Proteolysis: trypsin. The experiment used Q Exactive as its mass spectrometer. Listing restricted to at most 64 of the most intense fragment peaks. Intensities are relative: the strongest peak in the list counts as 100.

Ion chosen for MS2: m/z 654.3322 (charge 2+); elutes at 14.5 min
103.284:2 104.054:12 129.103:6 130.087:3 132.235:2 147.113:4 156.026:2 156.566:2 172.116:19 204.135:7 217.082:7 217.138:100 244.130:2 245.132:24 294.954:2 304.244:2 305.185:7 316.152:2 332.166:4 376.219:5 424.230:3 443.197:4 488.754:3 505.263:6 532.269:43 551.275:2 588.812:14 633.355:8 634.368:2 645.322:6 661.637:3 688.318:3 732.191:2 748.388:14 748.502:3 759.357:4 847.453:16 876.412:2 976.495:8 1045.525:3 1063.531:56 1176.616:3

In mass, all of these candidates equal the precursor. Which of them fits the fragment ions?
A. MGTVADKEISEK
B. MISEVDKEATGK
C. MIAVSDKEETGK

Best fit: B
A count of matched b and y ions gives 3 for A, 17 for B and 8 for C.

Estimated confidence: confident
Ion assignments:
| m/z | ion |
|---|---|
| 217.138 | a2+ |
| 1063.531 | y10+ |
| 532.269 | y10++ |
| 245.132 | b2+ |
| 847.453 | y8+ |
| 588.812 | y11++ |
| 748.388 | y7+ |
| 104.054 | immonium M |
| 633.355 | y6+ |
| 976.495 | y9+ |
| 217.082 | SE internal |
| 204.135 | y2+ |
| 305.185 | y3+ |
| 129.103 | y1-H2O+ |
| 505.263 | y5+ |
| 645.322 | prec-H2O++ |
| 376.219 | y4+ |
| 332.166 | b3+ |
| 443.197 | b4-H2O+ |
| 147.113 | y1+ |
| 130.087 | y1-NH3+ |
| 488.754 | y9++ |
| 424.230 | y8++ |
| 1045.525 | y10-H2O+ |
| 1176.616 | y11+ |
| 244.130 | DK internal |
| 316.152 | SEV internal |